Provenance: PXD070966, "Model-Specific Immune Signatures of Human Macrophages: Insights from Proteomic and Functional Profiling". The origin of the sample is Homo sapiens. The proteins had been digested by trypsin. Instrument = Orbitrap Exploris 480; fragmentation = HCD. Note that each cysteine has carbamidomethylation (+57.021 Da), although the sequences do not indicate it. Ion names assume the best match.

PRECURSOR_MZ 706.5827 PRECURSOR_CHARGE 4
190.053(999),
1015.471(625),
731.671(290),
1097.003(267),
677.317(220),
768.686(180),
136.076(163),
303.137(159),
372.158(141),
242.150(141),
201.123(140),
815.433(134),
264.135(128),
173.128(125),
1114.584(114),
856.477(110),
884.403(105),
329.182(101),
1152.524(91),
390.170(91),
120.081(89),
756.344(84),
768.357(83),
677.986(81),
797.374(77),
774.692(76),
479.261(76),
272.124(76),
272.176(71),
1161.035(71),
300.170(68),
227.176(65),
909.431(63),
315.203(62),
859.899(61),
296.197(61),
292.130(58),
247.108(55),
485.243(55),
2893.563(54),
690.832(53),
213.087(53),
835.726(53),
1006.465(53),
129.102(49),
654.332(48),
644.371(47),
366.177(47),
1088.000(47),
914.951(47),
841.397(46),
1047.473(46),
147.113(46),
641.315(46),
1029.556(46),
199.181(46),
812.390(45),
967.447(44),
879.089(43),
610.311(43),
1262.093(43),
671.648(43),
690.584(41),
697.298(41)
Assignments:
129.10: y1-H2O
136.08: immonium Y
147.11: y1
173.13: int(LS-CO)
190.05: b1
201.12: int(LS)
213.09: int(PD)
242.15: int(LQ)
264.14: int(QY-CO)
292.13: int(QY)
303.14: b2
329.18: int(SLQ)
372.16: b3-H2O
390.17: b3
485.24: b4-H2O
641.32: y5
677.32: y17 3+
690.58: precursor-CH4SO 4+
690.83: precursor-CH4SO 4+ isotope
731.67: y18 3+
756.34: y6
859.90: y14 2+
884.40: y7
909.43: y15 2+
1015.47: y17 2+
1088.00: y18-H2O 2+
1097.00: y18 2+
1152.52: y19-NH3 2+
1161.04: y19 2+
Candidates, best first:
#1 (+42.01)-M(+15.99)LSLQYPDVYRDETAVQDYHGHK [0.99]
Modified residues: acetylation on the N-terminus and oxidation on M1
Monoisotopic mass: 2822.2970 Da
Matched intensity: 66%
Bond coverage: 12 of 22
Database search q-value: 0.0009
Organism: Homo sapiens
Order taken from the database: P7-D8, Y10-V16, Y19-H22